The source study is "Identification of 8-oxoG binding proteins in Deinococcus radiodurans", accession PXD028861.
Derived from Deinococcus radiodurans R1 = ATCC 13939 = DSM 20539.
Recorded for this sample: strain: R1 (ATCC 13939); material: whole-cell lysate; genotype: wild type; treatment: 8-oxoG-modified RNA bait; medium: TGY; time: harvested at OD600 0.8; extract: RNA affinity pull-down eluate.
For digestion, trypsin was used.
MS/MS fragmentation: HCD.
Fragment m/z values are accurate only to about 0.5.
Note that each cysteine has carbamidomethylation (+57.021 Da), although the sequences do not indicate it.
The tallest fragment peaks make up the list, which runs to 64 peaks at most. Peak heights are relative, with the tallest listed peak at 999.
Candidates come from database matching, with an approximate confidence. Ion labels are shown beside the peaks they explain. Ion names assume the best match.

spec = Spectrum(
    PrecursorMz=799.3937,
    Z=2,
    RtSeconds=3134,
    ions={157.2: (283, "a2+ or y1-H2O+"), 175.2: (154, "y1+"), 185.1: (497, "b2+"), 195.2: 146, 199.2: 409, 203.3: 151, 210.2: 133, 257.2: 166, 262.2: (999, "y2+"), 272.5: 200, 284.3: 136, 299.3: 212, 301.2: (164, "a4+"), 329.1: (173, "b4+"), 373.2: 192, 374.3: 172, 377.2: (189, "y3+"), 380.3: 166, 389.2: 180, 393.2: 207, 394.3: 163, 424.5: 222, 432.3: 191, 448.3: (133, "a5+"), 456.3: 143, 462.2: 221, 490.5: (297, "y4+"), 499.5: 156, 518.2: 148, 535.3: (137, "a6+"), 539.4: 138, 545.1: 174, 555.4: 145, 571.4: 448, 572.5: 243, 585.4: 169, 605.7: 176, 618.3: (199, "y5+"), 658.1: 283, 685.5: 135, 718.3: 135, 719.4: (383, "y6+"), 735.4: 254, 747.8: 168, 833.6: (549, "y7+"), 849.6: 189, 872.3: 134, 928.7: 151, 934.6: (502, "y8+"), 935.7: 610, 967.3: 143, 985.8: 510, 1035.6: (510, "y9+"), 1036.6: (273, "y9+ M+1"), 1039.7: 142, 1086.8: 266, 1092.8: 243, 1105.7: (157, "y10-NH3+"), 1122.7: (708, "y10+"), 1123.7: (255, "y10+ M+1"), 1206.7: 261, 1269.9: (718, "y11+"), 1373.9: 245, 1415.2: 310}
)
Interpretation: LAGSFSTTNTQLDSR, confident
Monoisotopic mass: 1596.7744 Da | Precursor error: -0.9 ppm | Intensity explained: 44% | Protein match: Outer membrane protein SlpA (slpA, Q9RRB6) | Position in protein: 995-1009